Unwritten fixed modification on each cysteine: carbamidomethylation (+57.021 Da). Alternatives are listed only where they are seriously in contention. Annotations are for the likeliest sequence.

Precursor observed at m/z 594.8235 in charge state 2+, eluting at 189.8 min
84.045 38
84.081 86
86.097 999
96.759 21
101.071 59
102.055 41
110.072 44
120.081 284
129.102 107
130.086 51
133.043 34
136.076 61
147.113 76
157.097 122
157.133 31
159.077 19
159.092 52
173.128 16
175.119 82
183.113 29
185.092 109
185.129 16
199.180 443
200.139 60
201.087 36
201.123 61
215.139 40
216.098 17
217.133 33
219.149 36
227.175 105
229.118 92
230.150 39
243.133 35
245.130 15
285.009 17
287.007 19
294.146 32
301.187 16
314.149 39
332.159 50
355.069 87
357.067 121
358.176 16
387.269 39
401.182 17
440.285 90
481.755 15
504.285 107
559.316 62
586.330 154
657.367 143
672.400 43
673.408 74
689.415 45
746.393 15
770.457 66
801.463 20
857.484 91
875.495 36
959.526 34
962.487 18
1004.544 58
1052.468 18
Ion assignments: 86.10 is immonium L/I | 120.08 is immonium F | 157.10 is a2 | 157.13 is LA-CO internal | 173.13 is SL-CO internal | 175.12 is y1 | 183.11 is SL-H2O internal | 185.09 is b2 | 185.13 is LA internal | 201.12 is SL internal | 217.13 is PF-CO internal | 245.13 is PF internal | 314.15 is b3-H2O | 332.16 is b3 | 401.18 is b4-H2O | 586.33 is y5 | 657.37 is y6 | 770.46 is y7 | 857.48 is y8 | 1004.54 is y9
Match: SPFSLAPNSLR
Estimated confidence: secure
Modified residues: none
Theoretical neutral mass: 1187.6299 Da
Explained intensity: 49%
Protein: Gamma-butyrobetaine dioxygenase (TRIADDRAFT_25346, B3RYG1)
Position in protein: 396-406
Precursor neutral mass: 1187.632 Da

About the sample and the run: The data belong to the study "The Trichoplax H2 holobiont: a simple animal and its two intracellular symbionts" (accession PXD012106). This sample is of Trichoplax sp. H2 origin. Conditions of this sample: material: whole animals. Proteins were cut into peptides with trypsin. Instrument = Q Exactive; fragmentation = HCD.